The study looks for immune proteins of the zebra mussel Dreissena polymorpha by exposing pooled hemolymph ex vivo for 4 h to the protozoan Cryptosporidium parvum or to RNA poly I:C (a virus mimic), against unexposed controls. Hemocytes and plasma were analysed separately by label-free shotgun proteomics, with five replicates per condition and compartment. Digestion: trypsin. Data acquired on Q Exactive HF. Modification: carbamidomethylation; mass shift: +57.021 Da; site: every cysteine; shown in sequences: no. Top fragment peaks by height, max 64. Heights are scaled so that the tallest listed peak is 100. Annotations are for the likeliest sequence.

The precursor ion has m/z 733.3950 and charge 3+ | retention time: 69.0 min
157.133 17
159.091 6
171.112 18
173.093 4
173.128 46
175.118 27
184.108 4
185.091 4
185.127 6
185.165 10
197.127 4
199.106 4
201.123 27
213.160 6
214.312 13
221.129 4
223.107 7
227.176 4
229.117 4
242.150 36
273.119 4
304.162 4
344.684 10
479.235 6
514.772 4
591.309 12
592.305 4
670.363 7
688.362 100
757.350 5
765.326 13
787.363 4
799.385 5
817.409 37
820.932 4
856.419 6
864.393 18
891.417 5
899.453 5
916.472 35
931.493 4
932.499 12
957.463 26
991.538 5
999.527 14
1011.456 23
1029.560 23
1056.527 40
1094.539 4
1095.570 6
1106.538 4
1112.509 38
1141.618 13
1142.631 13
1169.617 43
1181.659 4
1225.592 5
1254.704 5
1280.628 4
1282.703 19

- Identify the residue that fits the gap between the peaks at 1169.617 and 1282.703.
  Gap 113.086: leucine or isoleucine (L/I), residue mass 113.084.

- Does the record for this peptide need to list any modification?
  None to report.

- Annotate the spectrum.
  175.118 y1+ +R, 304.162 y2+ +E, 591.309 y5+ +SSL, 688.362 y6+ +P, 344.684 y6++, 817.409 y7+ +E, 916.472 y8+ +V, 1029.560 y9+ +L, 1142.631 y10+ +I, 999.527 y17++, 201.123 b2+ +TV, 957.463 b8+, 479.235 b8++, 1056.527 b9+ +V, 1169.617 b10+ +I, 1282.703 b11+ +L, 799.385 y7-H2O+, 899.453 y8-NH3+, 173.128 a2+, 1141.618 a10+, 1254.704 a11+, 185.091 internal PS, 185.165 internal VI-CO, 213.160 internal VI, 227.176 internal IL, 229.117 internal VE

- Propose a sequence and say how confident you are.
  TVEELNRDVILVEPSSLER - near certain

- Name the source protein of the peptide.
  Adenosine deaminase (DPMN_046898, A0A9D4HYM2), residues 56 to 74.

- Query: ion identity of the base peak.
  The signal at m/z 688.362 is annotated y6+: the last 6 residues (PSSLER), charge 1+.

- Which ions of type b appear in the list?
  b2, b8, b9, b10 and b11.

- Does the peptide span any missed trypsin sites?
  1, on the C-terminal side of R7.